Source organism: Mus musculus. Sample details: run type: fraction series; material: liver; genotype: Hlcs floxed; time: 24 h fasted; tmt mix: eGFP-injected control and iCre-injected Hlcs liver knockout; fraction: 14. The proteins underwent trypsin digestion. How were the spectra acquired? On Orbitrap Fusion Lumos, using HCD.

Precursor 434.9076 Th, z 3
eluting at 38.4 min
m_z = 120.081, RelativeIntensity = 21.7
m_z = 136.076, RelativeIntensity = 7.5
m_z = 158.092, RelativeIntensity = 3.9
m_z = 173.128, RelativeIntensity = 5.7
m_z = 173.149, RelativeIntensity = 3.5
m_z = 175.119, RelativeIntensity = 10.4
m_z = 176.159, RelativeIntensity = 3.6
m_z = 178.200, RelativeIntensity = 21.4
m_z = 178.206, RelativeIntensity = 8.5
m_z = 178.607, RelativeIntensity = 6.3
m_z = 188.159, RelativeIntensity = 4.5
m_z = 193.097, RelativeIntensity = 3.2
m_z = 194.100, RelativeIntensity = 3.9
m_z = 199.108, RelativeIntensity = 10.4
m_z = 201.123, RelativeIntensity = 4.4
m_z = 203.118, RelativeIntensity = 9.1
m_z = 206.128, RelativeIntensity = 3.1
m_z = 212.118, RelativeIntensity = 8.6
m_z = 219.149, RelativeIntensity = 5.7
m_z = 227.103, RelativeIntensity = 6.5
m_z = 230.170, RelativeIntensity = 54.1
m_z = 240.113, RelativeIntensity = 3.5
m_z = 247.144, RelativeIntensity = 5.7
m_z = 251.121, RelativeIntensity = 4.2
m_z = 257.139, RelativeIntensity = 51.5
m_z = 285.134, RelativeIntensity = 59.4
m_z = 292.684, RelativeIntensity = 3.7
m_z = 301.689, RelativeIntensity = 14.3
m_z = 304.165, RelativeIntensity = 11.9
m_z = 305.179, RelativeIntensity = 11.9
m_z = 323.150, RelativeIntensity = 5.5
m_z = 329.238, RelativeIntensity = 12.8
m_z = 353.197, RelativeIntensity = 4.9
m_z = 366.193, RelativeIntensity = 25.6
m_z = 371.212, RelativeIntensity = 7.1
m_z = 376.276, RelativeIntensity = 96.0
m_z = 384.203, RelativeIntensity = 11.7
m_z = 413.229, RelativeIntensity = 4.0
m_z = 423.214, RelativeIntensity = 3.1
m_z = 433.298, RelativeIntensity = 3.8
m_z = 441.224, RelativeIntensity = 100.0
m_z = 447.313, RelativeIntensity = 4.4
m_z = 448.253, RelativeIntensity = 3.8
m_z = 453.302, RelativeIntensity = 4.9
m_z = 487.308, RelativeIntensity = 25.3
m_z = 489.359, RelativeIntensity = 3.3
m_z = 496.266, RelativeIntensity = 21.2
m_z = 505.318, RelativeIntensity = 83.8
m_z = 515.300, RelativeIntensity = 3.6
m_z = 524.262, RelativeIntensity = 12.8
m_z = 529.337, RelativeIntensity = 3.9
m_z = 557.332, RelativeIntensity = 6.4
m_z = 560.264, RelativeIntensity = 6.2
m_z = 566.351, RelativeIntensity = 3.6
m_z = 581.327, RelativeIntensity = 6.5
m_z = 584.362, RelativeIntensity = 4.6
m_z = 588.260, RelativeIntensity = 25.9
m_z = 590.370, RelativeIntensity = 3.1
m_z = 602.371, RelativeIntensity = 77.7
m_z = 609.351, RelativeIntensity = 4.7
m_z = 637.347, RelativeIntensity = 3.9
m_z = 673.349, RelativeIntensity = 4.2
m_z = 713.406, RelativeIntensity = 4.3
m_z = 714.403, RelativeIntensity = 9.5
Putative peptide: HFVGM(ox)LPEK(tmt) (confidence 0.99)
Modified residues: oxidation on M5 and a TMT 6/10/11-plex tag on K9 | Matched intensity: 74% | Bonds covered: 7 of 8 | From protein: Destrin (Dstn, Q9R0P5) | Protein positions: 70-78 | Measured neutral mass: 1301.701 Da
Ion assignments:
m_z = 120.081, RelativeIntensity = 21.7, ion = immonium F
m_z = 136.076, RelativeIntensity = 7.5, ion = ?
m_z = 158.092, RelativeIntensity = 3.9, ion = ?
m_z = 173.128, RelativeIntensity = 5.7, ion = ?
m_z = 173.149, RelativeIntensity = 3.5, ion = ?
m_z = 175.119, RelativeIntensity = 10.4, ion = ?
m_z = 176.159, RelativeIntensity = 3.6, ion = ?
m_z = 178.200, RelativeIntensity = 21.4, ion = ?
m_z = 178.206, RelativeIntensity = 8.5, ion = ?
m_z = 178.607, RelativeIntensity = 6.3, ion = ?
m_z = 188.159, RelativeIntensity = 4.5, ion = ?
m_z = 193.097, RelativeIntensity = 3.2, ion = ?
m_z = 194.100, RelativeIntensity = 3.9, ion = ?
m_z = 199.108, RelativeIntensity = 10.4, ion = internal PE-CO
m_z = 201.123, RelativeIntensity = 4.4, ion = ?
m_z = 203.118, RelativeIntensity = 9.1, ion = ?
m_z = 206.128, RelativeIntensity = 3.1, ion = ?
m_z = 212.118, RelativeIntensity = 8.6, ion = ?
m_z = 219.149, RelativeIntensity = 5.7, ion = internal FV-CO
m_z = 227.103, RelativeIntensity = 6.5, ion = internal PE
m_z = 230.170, RelativeIntensity = 54.1, ion = whole tag
m_z = 240.113, RelativeIntensity = 3.5, ion = ?
m_z = 247.144, RelativeIntensity = 5.7, ion = internal FV
m_z = 251.121, RelativeIntensity = 4.2, ion = ?
m_z = 257.139, RelativeIntensity = 51.5, ion = a2
m_z = 285.134, RelativeIntensity = 59.4, ion = b2
m_z = 292.684, RelativeIntensity = 3.7, ion = y3-H2O^2+
m_z = 301.689, RelativeIntensity = 14.3, ion = y3^2+
m_z = 304.165, RelativeIntensity = 11.9, ion = internal FVG
m_z = 305.179, RelativeIntensity = 11.9, ion = ?
m_z = 323.150, RelativeIntensity = 5.5, ion = ?
m_z = 329.238, RelativeIntensity = 12.8, ion = ?
m_z = 353.197, RelativeIntensity = 4.9, ion = ?
m_z = 366.193, RelativeIntensity = 25.6, ion = b3-H2O
m_z = 371.212, RelativeIntensity = 7.1, ion = ?
m_z = 376.276, RelativeIntensity = 96.0, ion = y1
m_z = 384.203, RelativeIntensity = 11.7, ion = b3
m_z = 413.229, RelativeIntensity = 4.0, ion = a4
m_z = 423.214, RelativeIntensity = 3.1, ion = b4-H2O
m_z = 433.298, RelativeIntensity = 3.8, ion = ?
m_z = 441.224, RelativeIntensity = 100.0, ion = b4
m_z = 447.313, RelativeIntensity = 4.4, ion = ?
m_z = 448.253, RelativeIntensity = 3.8, ion = ?
m_z = 453.302, RelativeIntensity = 4.9, ion = ?
m_z = 487.308, RelativeIntensity = 25.3, ion = y2-H2O
m_z = 489.359, RelativeIntensity = 3.3, ion = ?
m_z = 496.266, RelativeIntensity = 21.2, ion = ?
m_z = 505.318, RelativeIntensity = 83.8, ion = y2
m_z = 515.300, RelativeIntensity = 3.6, ion = ?
m_z = 524.262, RelativeIntensity = 12.8, ion = b5-CH4SO
m_z = 529.337, RelativeIntensity = 3.9, ion = ?
m_z = 557.332, RelativeIntensity = 6.4, ion = ?
m_z = 560.264, RelativeIntensity = 6.2, ion = a5
m_z = 566.351, RelativeIntensity = 3.6, ion = ?
m_z = 581.327, RelativeIntensity = 6.5, ion = ?
m_z = 584.362, RelativeIntensity = 4.6, ion = y3-H2O
m_z = 588.260, RelativeIntensity = 25.9, ion = b5
m_z = 590.370, RelativeIntensity = 3.1, ion = ?
m_z = 602.371, RelativeIntensity = 77.7, ion = y3
m_z = 609.351, RelativeIntensity = 4.7, ion = ?
m_z = 637.347, RelativeIntensity = 3.9, ion = b6-CH4SO
m_z = 673.349, RelativeIntensity = 4.2, ion = ?
m_z = 713.406, RelativeIntensity = 4.3, ion = ?
m_z = 714.403, RelativeIntensity = 9.5, ion = ?